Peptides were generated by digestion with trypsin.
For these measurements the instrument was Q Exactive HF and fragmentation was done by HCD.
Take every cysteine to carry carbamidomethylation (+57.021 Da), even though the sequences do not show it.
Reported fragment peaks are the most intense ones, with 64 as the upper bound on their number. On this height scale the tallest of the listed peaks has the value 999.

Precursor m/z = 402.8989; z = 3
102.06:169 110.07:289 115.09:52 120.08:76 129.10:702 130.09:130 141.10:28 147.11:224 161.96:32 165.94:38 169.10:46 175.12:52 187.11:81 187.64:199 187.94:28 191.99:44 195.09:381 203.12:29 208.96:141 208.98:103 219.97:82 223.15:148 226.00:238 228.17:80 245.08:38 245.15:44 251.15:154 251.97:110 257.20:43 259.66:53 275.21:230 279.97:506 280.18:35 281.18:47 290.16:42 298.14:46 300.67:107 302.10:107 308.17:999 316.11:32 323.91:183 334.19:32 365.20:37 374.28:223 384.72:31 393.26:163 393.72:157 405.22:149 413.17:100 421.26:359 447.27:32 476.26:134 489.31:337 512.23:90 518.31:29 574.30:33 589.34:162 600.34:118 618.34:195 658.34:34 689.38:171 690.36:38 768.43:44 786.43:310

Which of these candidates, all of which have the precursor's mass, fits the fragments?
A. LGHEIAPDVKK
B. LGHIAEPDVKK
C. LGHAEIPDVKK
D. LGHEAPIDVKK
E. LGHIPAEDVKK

Answer: E (LGHIPAEDVKK).

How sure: 99%
Peak annotations: 147.11 y1, 275.21 y2, 374.28 y3, 187.64 y3++, 489.31 y4, 245.15 y4++, 618.34 y5, 689.38 y6, 786.43 y7, 393.72 y7++, 365.20 y10+++, 308.17 b3, 421.26 b4, 518.31 b5, 259.66 b5++, 589.34 b6, 129.10 y1-H2O, 130.09 y1-NH3, 257.20 y2-H2O, 600.34 y5-H2O, 300.67 y5-H2O++, 768.43 y7-H2O, 384.72 y7-H2O++, 290.16 b3-H2O, 280.18 a3, 393.26 a4, 141.10 int. PA-CO, 169.10 int. PA, 195.09 int. GH, 223.15 int. HI-CO, 228.17 int. VK, 245.08 int. ED, 251.15 int. HI, 298.14 int. PAE, 316.11 int. AED, 405.22 int. GHIP, 413.17 int. PAED, 512.23 int. PAEDV, 102.06 imm. E, 110.07 imm. H